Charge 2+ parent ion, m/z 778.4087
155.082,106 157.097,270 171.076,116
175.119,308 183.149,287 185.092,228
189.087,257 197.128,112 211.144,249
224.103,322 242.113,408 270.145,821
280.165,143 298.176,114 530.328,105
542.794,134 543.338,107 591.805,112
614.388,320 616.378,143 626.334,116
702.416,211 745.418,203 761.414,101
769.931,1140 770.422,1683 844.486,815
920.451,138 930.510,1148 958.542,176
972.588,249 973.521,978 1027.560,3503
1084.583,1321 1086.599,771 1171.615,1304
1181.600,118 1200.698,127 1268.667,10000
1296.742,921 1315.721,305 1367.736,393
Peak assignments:
175.119	y1
530.328	y4
702.416	y6
930.510	y8
1027.560	y9
1084.583	y10
542.794	y10^2
1171.615	y11
1268.667	y12
1367.736	y13
189.087	b2
171.076	b2-18
270.145	b3-18
155.082	internal-GP
157.097	internal-PS-28
185.092	internal-PS
197.128	internal-VP
224.103	internal-PSG-18
242.113	internal-PSG
280.165	internal-TVP-18
298.176	internal-TVP
Leading candidate: STVPSGPPMTAILER
Assignment confidence: 99%
Not ruled out: nothing close
Modifications: none
Formula: C67H114N18O22S
Precursor error: -3.0 ppm
Share of listed intensity explained: 70%
Protein: Myotubularin-related protein 5 (Sbf1, Q6ZPE2)
Protein positions: 537-551

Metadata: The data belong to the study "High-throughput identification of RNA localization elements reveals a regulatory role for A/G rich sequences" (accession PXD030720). Organism: Mus musculus. Sample details: material: RNA pull-down eluate from differentiated neuronal cell lysate; extract: desthiobiotinylated RNA affinity purification. Digested with trypsin. The peptides were measured on Q Exactive HF. The software merged each recognised isotope cluster into one peak at charge 1.